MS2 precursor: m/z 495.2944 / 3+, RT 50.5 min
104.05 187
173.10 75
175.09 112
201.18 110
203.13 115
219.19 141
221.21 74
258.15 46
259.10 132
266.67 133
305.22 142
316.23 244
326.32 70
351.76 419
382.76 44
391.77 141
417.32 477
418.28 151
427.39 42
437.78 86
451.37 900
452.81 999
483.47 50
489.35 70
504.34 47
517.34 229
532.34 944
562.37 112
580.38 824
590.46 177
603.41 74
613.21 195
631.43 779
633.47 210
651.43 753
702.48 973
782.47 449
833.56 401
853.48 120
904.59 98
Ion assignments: 451.37: y1 +K[iTRAQ8plex], 580.38: y2 +E, 651.43: y3 +A, 326.32: y3++, 782.47: y4 +M, 391.77: y4++, 853.48: y5 +A, 427.39: y5++, 532.34: b2 +[iTRAQ8plex]-IN, 266.67: b2++, 631.43: b3 +V, 316.23: b3++, 702.48: b4 +A, 351.76: b4++, 833.56: b5 +M, 417.32: b5++, 904.59: b6 +A, 452.81: b6++, 517.34: b7++ +E, 562.37: y2-H2O, 633.47: y3-H2O, 382.76: y4-H2O++, 504.34: a2, 603.41: a3, 489.35: precursor-H2O+++, 104.05: imm(M)
Best hit: [iTRAQ8plex]-INVAMAEK[iTRAQ8plex] (0.99)
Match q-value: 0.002; Precursor neutral mass: 1482.861 Da; Order not shown by the fragments: I1-N2

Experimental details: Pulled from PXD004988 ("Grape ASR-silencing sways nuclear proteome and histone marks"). Species: Vitis vinifera. Conditions of this sample: strain: 41B embryogenic cell line; material: nuclei of embryogenic suspension cells; medium: half-strength MS medium with glycerol, maltose and naphthoxyacetic acid; extract: NaCl fraction (nucleosolic proteins); itraq mix: wild type (4 channels) and VvMSA-RNAi (4 channels). Proteolysis was carried out with trypsin. Instrument used: LTQ Orbitrap Velos. Fragments were measured at unit resolution, so match them within 0.5 m/z.